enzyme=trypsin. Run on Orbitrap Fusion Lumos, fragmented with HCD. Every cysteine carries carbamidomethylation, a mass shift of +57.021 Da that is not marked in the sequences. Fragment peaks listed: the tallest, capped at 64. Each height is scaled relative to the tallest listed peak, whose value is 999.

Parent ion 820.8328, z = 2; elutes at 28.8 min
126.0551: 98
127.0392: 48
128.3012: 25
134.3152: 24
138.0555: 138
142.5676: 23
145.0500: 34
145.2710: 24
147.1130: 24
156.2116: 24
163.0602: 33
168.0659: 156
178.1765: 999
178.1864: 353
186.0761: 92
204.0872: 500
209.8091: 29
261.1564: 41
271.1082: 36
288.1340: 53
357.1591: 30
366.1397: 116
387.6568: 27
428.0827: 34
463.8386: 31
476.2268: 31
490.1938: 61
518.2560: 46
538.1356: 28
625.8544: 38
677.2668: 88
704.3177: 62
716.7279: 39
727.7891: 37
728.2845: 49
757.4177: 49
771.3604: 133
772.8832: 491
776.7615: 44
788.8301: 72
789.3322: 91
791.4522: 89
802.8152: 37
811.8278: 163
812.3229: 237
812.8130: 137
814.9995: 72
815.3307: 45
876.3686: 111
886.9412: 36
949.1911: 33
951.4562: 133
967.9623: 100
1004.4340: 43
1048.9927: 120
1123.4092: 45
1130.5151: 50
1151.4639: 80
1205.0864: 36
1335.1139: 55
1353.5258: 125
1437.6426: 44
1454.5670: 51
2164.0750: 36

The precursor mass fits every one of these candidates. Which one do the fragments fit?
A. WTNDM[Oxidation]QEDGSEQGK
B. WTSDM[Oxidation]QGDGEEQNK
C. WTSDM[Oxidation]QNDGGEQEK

B, WTSDM[Oxidation]QGDGEEQNK.

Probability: 99%
Ion assignments: 147.1130 y1; 261.1564 y2; 288.1340 b2; 357.1591 b3-H2O; 490.1938 b4; 518.2560 y4; 677.2668 y12^2; 704.3177 y6; 727.7891 y13^2; 728.2845 y13^2 13C; 788.8301 precursor-CH4SO^2; 789.3322 precursor-CH4SO^2 13C; 811.8278 precursor-H2O^2; 812.3229 precursor-NH3^2; 876.3686 y8; 1004.4340 y9; 1123.4092 b10; 1151.4639 y10; 1353.5258 y12; 1454.5670 y13